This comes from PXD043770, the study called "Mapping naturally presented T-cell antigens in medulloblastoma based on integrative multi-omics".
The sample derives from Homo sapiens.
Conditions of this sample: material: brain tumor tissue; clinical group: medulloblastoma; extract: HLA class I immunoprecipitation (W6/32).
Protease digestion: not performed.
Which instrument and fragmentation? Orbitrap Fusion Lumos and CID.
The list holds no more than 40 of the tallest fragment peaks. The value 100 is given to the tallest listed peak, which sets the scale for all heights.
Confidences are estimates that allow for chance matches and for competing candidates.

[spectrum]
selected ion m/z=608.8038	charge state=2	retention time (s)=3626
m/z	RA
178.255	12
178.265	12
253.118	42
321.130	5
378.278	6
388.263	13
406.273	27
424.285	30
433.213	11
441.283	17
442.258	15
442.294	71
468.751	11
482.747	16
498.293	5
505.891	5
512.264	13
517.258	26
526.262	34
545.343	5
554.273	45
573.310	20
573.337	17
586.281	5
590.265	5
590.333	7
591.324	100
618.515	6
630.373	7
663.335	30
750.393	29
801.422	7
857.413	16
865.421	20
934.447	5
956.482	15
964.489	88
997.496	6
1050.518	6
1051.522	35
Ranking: {"YPVGHPVDVSF": "confident"}
PTMs: none
Elemental formula: C58H81N13O16
Theoretical neutral mass: 1215.5924 Da
Cleavages seen: 7 of 10
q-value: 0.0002
Protein match: Peptidyl-glycine alpha-amidating monooxygenase (PAM, P19021)
Location: 270-280
Measured neutral mass: 1215.593 Da
Fragment matches:
  253.118 y2 +SF
  663.335 y6
  857.413 y8 +GH
  956.482 y9 +V
  554.273 b5
  750.393 b7 +PV
  865.421 b8 +D
  433.213 b8^2
  964.489 b9 +V
  482.747 b9^2
  1051.522 b10 +S
  526.262 b10^2
  517.258 b10-H2O^2